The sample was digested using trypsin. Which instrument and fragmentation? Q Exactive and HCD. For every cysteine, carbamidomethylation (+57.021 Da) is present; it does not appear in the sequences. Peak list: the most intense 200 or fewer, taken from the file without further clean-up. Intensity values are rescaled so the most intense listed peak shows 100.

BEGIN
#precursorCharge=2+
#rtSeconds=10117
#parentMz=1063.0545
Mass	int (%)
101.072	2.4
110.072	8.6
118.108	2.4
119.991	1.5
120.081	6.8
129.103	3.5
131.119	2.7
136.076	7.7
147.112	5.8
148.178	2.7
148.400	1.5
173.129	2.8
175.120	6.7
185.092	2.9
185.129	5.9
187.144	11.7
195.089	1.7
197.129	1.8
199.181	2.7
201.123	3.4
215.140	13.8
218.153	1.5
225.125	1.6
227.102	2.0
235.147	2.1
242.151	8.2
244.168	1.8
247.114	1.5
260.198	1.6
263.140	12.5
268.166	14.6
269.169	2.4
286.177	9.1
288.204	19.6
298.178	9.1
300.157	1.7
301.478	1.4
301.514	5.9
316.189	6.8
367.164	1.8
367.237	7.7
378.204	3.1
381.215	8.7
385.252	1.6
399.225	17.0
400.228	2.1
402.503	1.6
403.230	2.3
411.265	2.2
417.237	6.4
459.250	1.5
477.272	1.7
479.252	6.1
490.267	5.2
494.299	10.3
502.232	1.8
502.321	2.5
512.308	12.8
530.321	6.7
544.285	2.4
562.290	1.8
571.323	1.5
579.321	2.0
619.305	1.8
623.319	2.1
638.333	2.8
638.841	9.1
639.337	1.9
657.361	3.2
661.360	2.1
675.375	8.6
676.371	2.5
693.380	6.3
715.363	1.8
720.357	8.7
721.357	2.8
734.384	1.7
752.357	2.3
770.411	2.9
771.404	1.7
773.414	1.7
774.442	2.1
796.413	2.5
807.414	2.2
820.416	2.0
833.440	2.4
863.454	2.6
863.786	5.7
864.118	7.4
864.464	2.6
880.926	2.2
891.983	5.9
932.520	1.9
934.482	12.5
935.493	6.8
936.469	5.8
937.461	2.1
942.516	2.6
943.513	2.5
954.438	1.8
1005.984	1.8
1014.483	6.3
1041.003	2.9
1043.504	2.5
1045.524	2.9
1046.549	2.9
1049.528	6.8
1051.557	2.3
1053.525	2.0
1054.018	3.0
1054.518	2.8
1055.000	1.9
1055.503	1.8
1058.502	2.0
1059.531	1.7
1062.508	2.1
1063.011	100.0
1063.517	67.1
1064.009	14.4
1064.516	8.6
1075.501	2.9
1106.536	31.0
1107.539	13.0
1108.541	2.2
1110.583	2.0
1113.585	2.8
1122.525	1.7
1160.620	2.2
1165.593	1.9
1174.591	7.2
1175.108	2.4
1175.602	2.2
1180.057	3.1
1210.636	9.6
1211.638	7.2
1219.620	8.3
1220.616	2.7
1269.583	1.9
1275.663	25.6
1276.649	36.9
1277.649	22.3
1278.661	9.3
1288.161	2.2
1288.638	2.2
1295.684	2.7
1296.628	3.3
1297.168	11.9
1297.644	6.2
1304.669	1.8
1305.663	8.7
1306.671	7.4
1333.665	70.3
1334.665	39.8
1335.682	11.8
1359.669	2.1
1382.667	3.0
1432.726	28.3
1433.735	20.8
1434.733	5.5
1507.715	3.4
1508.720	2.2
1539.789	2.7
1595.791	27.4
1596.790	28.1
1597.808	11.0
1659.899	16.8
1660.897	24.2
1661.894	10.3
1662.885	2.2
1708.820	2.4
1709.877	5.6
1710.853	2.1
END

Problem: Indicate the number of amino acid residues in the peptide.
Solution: The peptide has 20 residues.

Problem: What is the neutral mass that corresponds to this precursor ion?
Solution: The neutral mass is 2124.094 Da, from (m/z − 1.00728) × 2.

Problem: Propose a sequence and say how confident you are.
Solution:
1) TITTLYVGGLGDTITESDLR	99%

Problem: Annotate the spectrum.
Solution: [(175.120, "y1"), (288.204, "y2"), (403.230, "y3"), (490.267, "y4"), (619.305, "y5"), (720.357, "y6"), (833.440, "y7"), (934.482, "y8"), (1049.528, "y9"), (1106.536, "y10"), (1219.620, "y11"), (1276.649, "y12"), (1333.665, "y13"), (1432.726, "y14"), (1595.791, "y15"), (215.140, "b2"), (316.189, "b3"), (417.237, "b4"), (530.321, "b5"), (693.380, "b6"), (197.129, "b2-H2O"), (298.178, "b3-H2O"), (399.225, "b4-H2O"), (512.308, "b5-H2O"), (675.375, "b6-H2O"), (774.442, "b7-H2O"), (187.144, "a2"), (235.147, "int YV-CO"), (263.140, "int YV"), (378.204, "int TLY"), (477.272, "int TLYV"), (479.252, "int TTLY"), (136.076, "imm. Y"), (400.228, "b4-H2O M+1"), (721.357, "y6 M+1"), (935.493, "y8 M+1"), (1107.539, "y10 M+1"), (1108.541, "y10 M+2"), (1220.616, "y11 M+1"), (1277.649, "y12 M+1"), (1278.661, "y12 M+2"), (1334.665, "y13 M+1"), (1433.735, "y14 M+1"), (1434.733, "y14 M+2"), (1596.790, "y15 M+1")]

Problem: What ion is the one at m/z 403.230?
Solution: mz=403.230; ion=y3; description=the last 3 residues (DLR), charge 1+

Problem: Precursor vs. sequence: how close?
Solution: Error in ppm: -0.3 (calculated m/z 1063.0548).

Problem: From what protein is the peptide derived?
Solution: Pre-mRNA-splicing factor RBM22 (RBM22, Q5ZM16, Gallus gallus), residues 230 to 249.

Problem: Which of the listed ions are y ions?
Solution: y1, y2, y3, y4, y5, y6, y7, y8, y9, y10, y11, y12, y13, y14 and y15.